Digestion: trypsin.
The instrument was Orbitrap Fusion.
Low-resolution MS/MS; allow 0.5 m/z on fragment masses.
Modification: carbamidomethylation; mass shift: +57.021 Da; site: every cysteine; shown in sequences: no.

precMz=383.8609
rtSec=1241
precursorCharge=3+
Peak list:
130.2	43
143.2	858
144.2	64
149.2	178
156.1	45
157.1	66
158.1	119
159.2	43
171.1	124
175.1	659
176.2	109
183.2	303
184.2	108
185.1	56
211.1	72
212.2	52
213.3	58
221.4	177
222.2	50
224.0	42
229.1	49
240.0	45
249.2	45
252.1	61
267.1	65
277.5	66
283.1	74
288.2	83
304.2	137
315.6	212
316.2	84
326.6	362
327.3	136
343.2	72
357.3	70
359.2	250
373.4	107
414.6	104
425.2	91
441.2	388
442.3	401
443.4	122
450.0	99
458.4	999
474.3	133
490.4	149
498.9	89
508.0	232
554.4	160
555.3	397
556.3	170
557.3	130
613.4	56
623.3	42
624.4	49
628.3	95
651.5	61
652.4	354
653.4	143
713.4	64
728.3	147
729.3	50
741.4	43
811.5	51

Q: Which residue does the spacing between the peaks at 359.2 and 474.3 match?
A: The residue matching the gap of 115.1 is aspartate (D), residue mass 115.0.

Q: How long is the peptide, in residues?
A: The peptide is 10 residues long.

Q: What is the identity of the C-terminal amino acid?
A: R, that is, arginine.

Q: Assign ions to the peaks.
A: a2 143.2; y1-H2O 157.1; y1-NH3 158.1; b2 171.1; y1 175.1; y2 288.2; y5++ 315.6; y8+++ 327.3; y3 359.2; y6++ 373.4; y4 474.3; y8++ 490.4

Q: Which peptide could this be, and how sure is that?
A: AVSM[+15.9949]DRDALR [99%]

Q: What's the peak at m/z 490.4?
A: The ion y8++ accounts for m/z 490.4: the last 8 residues (SMDRDALR), charge 2+.

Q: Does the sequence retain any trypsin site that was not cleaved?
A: 1, located after R6.

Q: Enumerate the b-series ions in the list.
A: b2.